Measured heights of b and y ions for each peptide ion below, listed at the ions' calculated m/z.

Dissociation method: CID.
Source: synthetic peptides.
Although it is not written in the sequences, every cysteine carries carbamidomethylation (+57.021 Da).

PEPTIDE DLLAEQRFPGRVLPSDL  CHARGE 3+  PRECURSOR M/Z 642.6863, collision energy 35
897.979  999 = b(16)++, 748.423  258 = b(13)++, 792.928  131 = y(14)++, 849.470  130 = y(15)++, 840.465  117 = b(15)++
431.214  116 = y(4)+, 757.410  47 = y(13)++, 953.541  41 = y(9)+, 487.259  41 = b(8)++, 413.239  30 = b(4)+
413.725  30 = b(7)++, 229.118  27 = b(2)+, 692.888  24 = y(12)++, 691.881  21 = b(12)++, 342.202  17 = b(3)+
477.274  12 = y(9)++, 826.442  12 = b(7)+, 550.809  10 = y(10)++, 247.129  10 = y(2)+, 544.298  8 = y(5)+
973.510  8 = b(8)+, 542.282  8 = b(5)+, 564.296  7 = b(10)++, 799.467  5 = y(7)+, 796.949  5 = b(14)++
856.489  4 = y(8)+, 670.341  4 = b(6)+, 535.785  4 = b(9)++, 400.237  3 = y(7)++, 334.161  3 = y(3)+
643.366  1 = y(6)+, 642.346  1 = b(11)++, 1283.686  1 = b(11)+, 1127.584  1 = b(10)+, 1100.610  1 = y(10)+

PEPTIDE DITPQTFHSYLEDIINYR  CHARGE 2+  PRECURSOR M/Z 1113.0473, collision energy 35
948.468  999 = y(15)++, 1422.701  301 = y(11)+, 1285.642  275 = y(10)+, 678.393  252 = y(5)+, 998.992  225 = y(16)++
940.452  189 = b(8)+, 1198.610  121 = y(9)+, 1547.701  116 = b(13)+, 922.463  115 = y(7)+, 1035.547  113 = y(8)+
793.420  110 = y(6)+, 1569.770  94 = y(12)+, 1670.817  69 = y(13)+, 452.225  66 = y(3)+, 565.309  63 = y(4)+
1432.674  58 = b(12)+, 1027.484  53 = b(9)+, 785.388  47 = y(12)++, 1190.548  36 = b(10)+, 1303.632  35 = b(11)+
1895.929  33 = y(15)+, 1773.869  28 = b(15)+, 835.912  25 = y(13)++, 803.393  23 = b(7)+, 1660.785  22 = b(14)+
338.182  11 = y(2)+, 656.325  10 = b(6)+, 1798.876  8 = y(14)+, 514.246  8 = b(9)++, 887.438  5 = b(15)++
555.277  5 = b(5)+, 1887.912  4 = b(16)+, 652.320  4 = b(11)++, 1025.991  3 = b(17)++, 716.841  3 = b(12)++
774.354  2 = b(13)++, 595.777  2 = b(10)++, 830.896  1 = b(14)++, 944.460  1 = b(16)++, 643.325  1 = y(10)++

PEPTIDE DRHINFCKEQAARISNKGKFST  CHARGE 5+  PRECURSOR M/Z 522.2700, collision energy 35
696.021  999 = y(18)+++, 409.194  661 = b(3)+, 609.641  618 = b(15)+++, 658.007  552 = y(17)+++, 512.943  413 = y(14)+++
640.359  337 = y(12)++, 539.282  311 = y(5)+, 318.664  307 = b(5)++, 690.353  288 = b(17)+++, 392.198  232 = b(6)++
704.389  232 = y(13)++, 636.321  213 = b(5)+, 472.214  213 = b(7)++, 482.261  197 = y(4)+, 647.655  180 = b(16)+++
768.910  166 = y(14)++, 667.377  165 = y(6)+, 604.841  154 = y(11)++, 555.641  151 = y(15)+++, 569.322  149 = y(10)++
490.902  141 = b(12)+++, 491.272  141 = y(9)++, 272.135  130 = b(2)+, 700.330  125 = b(11)++, 580.630  122 = b(14)+++
391.214  114 = y(7)++, 400.857  110 = b(9)+++, 709.361  108 = b(18)+++, 467.223  103 = b(11)+++, 832.958  96 = y(15)++
664.812  92 = b(10)++, 443.544  83 = b(10)+++, 261.643  82 = b(4)++, 261.801  82 = b(6)+++, 783.390  81 = b(6)+
542.935  76 = b(13)+++, 781.420  69 = y(7)+, 434.730  59 = y(8)++, 912.973  54 = y(16)++, 735.849  42 = b(12)++
205.101  41 = b(3)++, 207.098  38 = y(2)+, 261.145  37 = y(7)+++, 354.166  36 = y(3)+, 943.420  35 = b(7)+
427.242  35 = y(12)+++, 913.958  33 = b(15)++, 315.145  29 = b(7)+++, 270.145  25 = y(5)++, 334.192  23 = y(6)++
868.452  20 = y(8)+, 870.442  20 = b(14)++, 403.563  18 = y(11)+++, 779.402  17 = y(20)+++, 241.634  17 = y(4)++
831.436  15 = y(21)+++, 223.131  14 = y(6)+++, 830.092  13 = b(21)+++, 522.278  13 = b(4)+, 981.536  13 = y(9)+
813.900  12 = b(13)++, 290.156  9 = y(8)+++, 986.507  8 = y(17)++, 1071.515  6 = b(8)+, 1137.637  3 = y(10)+
970.979  3 = b(16)++, 1043.529  2 = y(18)++, 1127.585  1 = b(19)++, 1208.675  1 = y(11)+

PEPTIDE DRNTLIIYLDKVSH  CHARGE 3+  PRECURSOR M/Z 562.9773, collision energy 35
713.394  999 = b(6)+, 826.478  639 = b(7)+, 698.383  589 = y(6)+, 861.446  579 = y(7)+, 585.299  541 = y(5)+
431.227  483 = y(7)++, 766.428  432 = b(13)++, 600.310  425 = b(5)+, 487.769  320 = y(8)++, 989.541  206 = b(8)+
974.531  162 = y(8)+, 470.272  126 = y(4)+, 349.695  122 = y(6)++, 495.274  111 = b(8)++, 544.311  85 = y(9)++
722.912  85 = b(12)++, 243.109  83 = y(2)+, 342.177  81 = y(3)+, 413.743  75 = b(7)++, 1217.652  71 = b(10)+
357.201  65 = b(6)++, 235.640  61 = y(4)++, 1102.625  53 = b(9)+, 708.398  24 = y(12)++, 244.117  23 = b(4)++
300.659  19 = b(5)++, 1087.615  15 = y(9)+, 673.377  14 = b(11)++, 293.153  14 = y(5)++, 386.178  10 = b(3)+
272.135  8 = b(2)+, 1345.747  4 = b(11)+, 609.330  4 = b(10)++, 651.377  4 = y(11)++, 1200.699  1 = y(10)+
171.592  1 = y(3)++, 156.077  1 = y(1)+, 1301.746  1 = y(11)+

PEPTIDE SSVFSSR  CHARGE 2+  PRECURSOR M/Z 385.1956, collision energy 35
496.251  999 = y(4)+, 595.272  479 = b(6)+, 595.320  479 = y(5)+, 298.164  306 = y(5)++, 349.183  296 = y(3)+
175.071  203 = b(2)+, 175.119  203 = y(1)+, 274.140  133 = b(3)+, 421.208  84 = b(4)+, 262.151  42 = y(2)+
508.240  17 = b(5)+, 341.680  12 = y(6)++, 682.352  11 = y(6)+

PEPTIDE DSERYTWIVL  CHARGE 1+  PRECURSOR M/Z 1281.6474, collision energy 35
1166.620  999 = y(9)+, 950.546  245 = y(7)+, 1150.553  180 = b(9)+, 1051.484  97 = b(8)+, 938.400  37 = b(7)+
488.210  29 = b(4)+, 1079.588  27 = y(8)+, 752.321  14 = b(6)+, 651.273  10 = b(5)+, 631.381  2 = y(5)+
530.334  2 = y(4)+, 794.445  1 = y(6)+

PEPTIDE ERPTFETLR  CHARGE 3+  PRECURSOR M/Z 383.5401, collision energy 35
389.251  999 = y(3)+, 518.293  842 = y(4)+, 175.119  297 = y(1)+, 259.650  279 = y(4)++, 288.203  236 = y(2)+
333.184  204 = y(5)++, 316.164  143 = b(5)++, 631.320  112 = b(5)+, 195.129  107 = y(3)++, 484.251  95 = b(4)+
431.209  82 = b(7)++, 665.362  73 = y(5)+, 432.235  46 = y(7)++, 286.151  44 = b(2)+, 192.106  20 = b(3)++
760.362  17 = b(6)+, 510.285  9 = y(8)++, 766.409  4 = y(6)+, 383.708  2 = y(6)++, 861.410  1 = b(7)+
144.605  1 = y(2)++

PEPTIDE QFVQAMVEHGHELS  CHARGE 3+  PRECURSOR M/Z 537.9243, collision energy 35
555.256  999 = y(10)++, 619.285  549 = y(11)++, 519.737  481 = y(9)++, 503.261  330 = b(4)+, 668.819  255 = y(12)++
454.217  251 = y(8)++, 697.320  59 = b(12)++, 679.316  52 = y(6)+, 219.134  41 = y(2)+, 340.162  39 = y(6)++
404.683  38 = y(7)++, 375.203  36 = b(3)+, 808.358  34 = y(7)+, 742.354  32 = y(13)++, 753.862  27 = b(13)++
485.235  26 = y(4)+, 907.427  26 = y(8)+, 542.257  24 = y(5)+, 276.134  22 = b(2)+, 348.177  22 = y(3)+
632.798  14 = b(11)++, 705.339  14 = b(6)+, 243.121  13 = y(4)++, 574.298  10 = b(5)+, 564.269  4 = b(10)++
1109.504  4 = y(10)+, 1038.467  4 = y(9)+, 804.407  3 = b(7)+, 933.450  2 = b(8)+, 1127.530  1 = b(10)+
1264.589  1 = b(11)+

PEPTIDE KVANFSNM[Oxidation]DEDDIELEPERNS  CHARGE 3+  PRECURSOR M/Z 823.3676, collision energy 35
933.907  999 = b(16)++, 602.289  898 = y(5)+, 731.332  309 = y(6)+, 1125.005  209 = b(19)++, 748.322  186 = b(13)++
869.385  163 = b(15)++, 973.458  156 = y(8)+, 812.843  151 = b(14)++, 844.416  147 = y(7)+, 691.780  66 = b(12)++
1046.954  46 = b(18)++, 647.351  31 = b(6)+, 1495.637  28 = b(13)+, 376.194  25 = y(3)+, 1182.026  24 = b(20)++
560.319  23 = b(5)+, 982.433  19 = b(17)++, 761.394  18 = b(7)+, 1086.543  16 = y(9)+, 908.429  14 = b(8)+
301.648  12 = y(5)++, 1382.553  12 = b(12)+, 1028.426  12 = y(17)++, 911.376  12 = y(15)++, 505.237  11 = y(4)+
543.775  10 = y(9)++, 780.837  10 = y(13)++, 634.267  9 = b(11)++, 422.712  9 = y(7)++, 413.251  9 = b(4)+
1085.448  8 = y(18)++, 576.753  8 = b(10)++, 299.208  7 = b(3)+, 487.233  7 = y(8)++, 1152.499  6 = b(10)+
1201.570  6 = y(10)+, 854.354  6 = y(14)++, 1023.456  6 = b(9)+, 1316.596  5 = y(11)+, 1267.526  5 = b(11)+
1120.966  5 = y(19)++, 1170.500  5 = y(20)++, 723.323  5 = y(12)++, 1624.680  5 = b(14)+, 1866.806  4 = b(16)+
366.170  4 = y(6)++, 512.232  3 = b(9)++, 454.718  1 = b(8)++, 381.201  1 = b(7)++, 1560.666  1 = y(13)+

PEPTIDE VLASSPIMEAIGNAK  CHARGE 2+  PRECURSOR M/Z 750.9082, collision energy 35
1043.555  999 = y(10)+, 644.832  360 = y(13)++, 1288.657  246 = y(13)+, 1130.587  195 = y(11)+, 1217.620  184 = y(12)+
702.378  183 = y(7)+, 389.214  163 = y(4)+, 573.336  157 = y(6)+, 833.419  131 = y(8)+, 458.261  130 = b(5)+
1112.602  104 = b(11)+, 928.481  104 = b(9)+, 502.298  90 = y(5)+, 522.281  78 = y(10)++, 668.398  75 = b(7)+
284.197  70 = b(3)+, 701.374  60 = y(14)++, 999.518  52 = b(10)+, 371.229  44 = b(4)+, 332.193  43 = y(3)+
555.314  38 = b(6)+, 1354.703  37 = b(14)+, 946.503  37 = y(9)+, 565.797  34 = y(11)++, 1169.623  31 = b(12)+
1283.666  27 = b(13)+, 213.160  20 = b(2)+, 609.313  18 = y(12)++, 799.438  18 = b(8)+, 473.755  8 = y(9)++
218.150  7 = y(2)+, 417.213  4 = y(8)++, 1401.741  3 = y(14)+